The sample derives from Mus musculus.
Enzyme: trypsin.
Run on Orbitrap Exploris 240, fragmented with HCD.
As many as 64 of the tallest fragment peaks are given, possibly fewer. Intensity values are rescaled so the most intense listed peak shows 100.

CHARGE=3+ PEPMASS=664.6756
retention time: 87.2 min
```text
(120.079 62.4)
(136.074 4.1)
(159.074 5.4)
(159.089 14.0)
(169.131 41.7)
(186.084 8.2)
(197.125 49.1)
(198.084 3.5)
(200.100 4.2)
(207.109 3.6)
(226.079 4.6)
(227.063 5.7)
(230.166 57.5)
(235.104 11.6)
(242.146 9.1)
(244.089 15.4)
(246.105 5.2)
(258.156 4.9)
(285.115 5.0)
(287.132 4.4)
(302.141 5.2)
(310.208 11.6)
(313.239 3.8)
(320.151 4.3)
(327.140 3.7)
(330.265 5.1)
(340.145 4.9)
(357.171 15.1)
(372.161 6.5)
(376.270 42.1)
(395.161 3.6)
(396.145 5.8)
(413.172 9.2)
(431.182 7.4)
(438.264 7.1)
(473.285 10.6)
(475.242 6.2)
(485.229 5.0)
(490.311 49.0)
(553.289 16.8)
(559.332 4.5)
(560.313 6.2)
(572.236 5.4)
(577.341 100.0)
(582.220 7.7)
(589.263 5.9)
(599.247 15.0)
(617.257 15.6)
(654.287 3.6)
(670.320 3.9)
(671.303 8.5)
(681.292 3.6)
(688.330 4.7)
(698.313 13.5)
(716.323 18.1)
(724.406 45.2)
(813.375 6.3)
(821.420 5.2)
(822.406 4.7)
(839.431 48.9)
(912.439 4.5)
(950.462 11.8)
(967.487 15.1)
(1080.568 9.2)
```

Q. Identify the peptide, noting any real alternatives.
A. SGTGQWVPVLQDFSNK(+229.16) [almost certain]

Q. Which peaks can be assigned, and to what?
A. 120.08 (imm F) | 159.07 (GT internal) | 159.09 (imm W) | 169.13 (VP-CO internal) | 186.08 (GQ internal) | 197.13 (VP internal) | 207.11 (FS-CO internal) | 230.17 (cleaved tag) | 235.10 (FS internal) | 242.15 (LQ internal) | 244.09 (QD internal) | 246.11 (b3) | 285.12 (b4-H2O) | 287.13 (TGQ internal) | 310.21 (PVL internal) | 357.17 (LQD internal) | 372.16 (GQW internal) | 376.27 (y1) | 413.17 (b5-H2O) | 431.18 (b5) | 438.26 (PVLQ internal) | 473.29 (y2-NH3) | 475.24 (y6-H2O^2) | 490.31 (y2) | 553.29 (PVLQD internal) | 559.33 (y3-H2O) | 560.31 (y3-NH3) | 577.34 (y3) | 589.26 (a6) | 599.25 (b6-H2O) | 617.26 (b6) | 688.33 (a7) | 698.31 (b7-H2O) | 716.32 (b7) | 724.41 (y4) | 813.38 (b8) | 821.42 (y5-H2O) | 822.41 (y5-NH3) | 839.43 (y5) | 912.44 (b9) | 950.46 (y6-NH3) | 967.49 (y6) | 1080.57 (y7)

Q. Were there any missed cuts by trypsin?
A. Count: 0.

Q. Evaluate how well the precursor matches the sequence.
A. The deviation from the calculated m/z of 664.6845 is -13.3 ppm.

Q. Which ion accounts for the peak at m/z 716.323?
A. The peak at m/z 716.323 is b7: the first 7 residues (SGTGQWV), charge 1+.